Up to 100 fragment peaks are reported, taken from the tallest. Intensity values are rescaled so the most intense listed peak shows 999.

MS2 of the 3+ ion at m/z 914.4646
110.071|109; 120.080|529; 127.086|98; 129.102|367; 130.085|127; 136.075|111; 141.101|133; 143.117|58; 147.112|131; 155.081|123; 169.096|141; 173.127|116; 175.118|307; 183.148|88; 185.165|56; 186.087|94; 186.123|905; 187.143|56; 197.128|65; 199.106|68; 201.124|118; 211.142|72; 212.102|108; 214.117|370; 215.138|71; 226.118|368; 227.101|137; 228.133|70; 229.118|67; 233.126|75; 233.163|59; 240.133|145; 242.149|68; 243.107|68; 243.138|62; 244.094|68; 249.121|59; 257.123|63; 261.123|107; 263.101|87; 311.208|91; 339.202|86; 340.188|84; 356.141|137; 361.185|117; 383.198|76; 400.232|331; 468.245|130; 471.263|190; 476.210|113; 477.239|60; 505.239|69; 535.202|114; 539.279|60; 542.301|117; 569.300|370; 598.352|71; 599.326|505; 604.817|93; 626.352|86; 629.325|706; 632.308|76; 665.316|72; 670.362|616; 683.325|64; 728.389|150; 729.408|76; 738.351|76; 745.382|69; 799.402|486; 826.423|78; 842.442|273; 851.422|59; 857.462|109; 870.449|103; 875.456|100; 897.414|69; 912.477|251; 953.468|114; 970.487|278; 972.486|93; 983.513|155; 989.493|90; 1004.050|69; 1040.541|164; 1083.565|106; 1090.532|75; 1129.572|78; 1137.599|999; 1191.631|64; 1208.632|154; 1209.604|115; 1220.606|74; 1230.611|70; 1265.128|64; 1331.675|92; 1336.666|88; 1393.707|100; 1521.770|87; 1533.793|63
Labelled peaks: 175.118 -> y1 +R | 400.232 -> y4 +PAG | 471.263 -> y5 +A | 542.301 -> y6 +A | 599.326 -> y7 +G | 670.362 -> y8 +A | 799.402 -> y9 +E | 912.477 -> y10 +L | 983.513 -> y11 +A | 1040.541 -> y12 +G | 1137.599 -> y13 +P | 569.300 -> y13++ | 1208.632 -> y14 +A | 604.817 -> y14++ | 1393.707 -> y16 +GQ | 1521.770 -> y17 +Q | 214.117 -> b2 +NV | 361.185 -> b3 +F | 476.210 -> b4 +D | 1220.606 -> b10 | 851.422 -> b15++ | 383.198 -> y4-NH3 | 1331.675 -> b11-NH3 | 186.123 -> a2 | 127.086 -> internal PG-CO | 141.101 -> internal AP-CO | 155.081 -> internal PG | 169.096 -> internal AP | 186.087 -> internal QG | 226.118 -> internal APG | 228.133 -> internal LN | 240.133 -> internal AAP | 242.149 -> internal LQ | 257.123 -> internal GQA | 263.101 -> internal FD | 339.202 -> internal PGAL | 468.245 -> internal PGALE | 539.279 -> internal PGALEA | 120.080 -> imm(F)
Matches:
- NVFDFLNEKLQGQAPGALEAGAAPAGR: 99%
Elemental formula: C121H189N35O38 | Monoisotopic mass: 2740.3933 Da | Matched intensity: 58% | Bonds covered: 17 of 26 | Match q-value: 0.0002 | Species: Homo sapiens | Order taken from the database: N1-V2, F5-L10, G12-Q13, P24-G26

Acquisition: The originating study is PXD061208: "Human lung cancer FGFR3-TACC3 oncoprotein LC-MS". Biological source: Homo sapiens. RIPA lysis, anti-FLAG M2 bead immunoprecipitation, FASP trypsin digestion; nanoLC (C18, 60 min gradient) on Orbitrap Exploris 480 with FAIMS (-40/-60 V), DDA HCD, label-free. The enzyme used for digestion was trypsin. Spectra from Orbitrap Exploris 480, fragmentation method HCD.